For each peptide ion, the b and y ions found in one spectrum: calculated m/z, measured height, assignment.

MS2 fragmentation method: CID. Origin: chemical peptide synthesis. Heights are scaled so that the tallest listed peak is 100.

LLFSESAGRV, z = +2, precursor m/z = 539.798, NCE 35
965.505 2 <y9>
961.510 6 <b9>
852.421 83 <y8>
805.409 2 <b8>
748.388 5 <b7>
705.353 33 <y7>
677.350 6 <b6>
618.321 20 <y6>
590.318 10 <b5>
489.278 31 <y5>
483.256 5 <y9 2+>
481.259 100 <b9 2+>
461.276 9 <b4>
426.714 25 <y8 2+>
402.246 10 <y4>
374.244 7 <b3>
331.209 13 <y3>
274.187 4 <y2>
227.175 26 <b2>

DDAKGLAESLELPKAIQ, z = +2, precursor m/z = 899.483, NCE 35
1651.890 5 <b16>
1538.806 5 <b15>
1467.769 5 <b14>
1368.773 34 <y13>
1339.674 2 <b13>
1311.752 7 <y12>
1242.621 90 <b12>
1198.668 34 <y11>
1129.537 34 <b11>
1127.631 26 <y10>
1000.495 16 <b10>
998.588 33 <y9>
911.556 9 <y8>
887.411 5 <b9>
841.970 30 <y16 2+>
826.449 68 <b16 2+>
800.378 17 <b8>
798.472 22 <y7>
784.456 100 <y15 2+>
769.907 30 <b15 2+>
748.938 15 <y14 2+>
734.388 2 <b14 2+>
671.336 13 <b7>
670.341 6 <b13 2+>
669.429 34 <y6>
600.299 13 <b6>
556.345 76 <y5>
499.798 4 <y9 2+>
487.215 3 <b5>
459.293 5 <y4>
430.193 2 <b4>
331.198 1 <y3>
302.098 1 <b3>

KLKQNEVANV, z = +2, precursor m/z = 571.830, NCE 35
1025.574 2 <b9>
1014.558 25 <y9>
911.531 100 <b8>
901.474 22 <y8>
840.494 91 <b7>
773.379 8 <y7>
741.425 30 <b6>
645.320 5 <y6>
612.383 11 <b5>
531.277 9 <y5>
513.291 78 <b9 2+>
498.340 11 <b4>
456.269 42 <b8 2+>
420.751 16 <b7 2+>
402.235 6 <y4>
371.216 6 <b6 2+>
370.281 12 <b3>
303.166 23 <y3>
242.186 16 <b2>
232.129 38 <y2>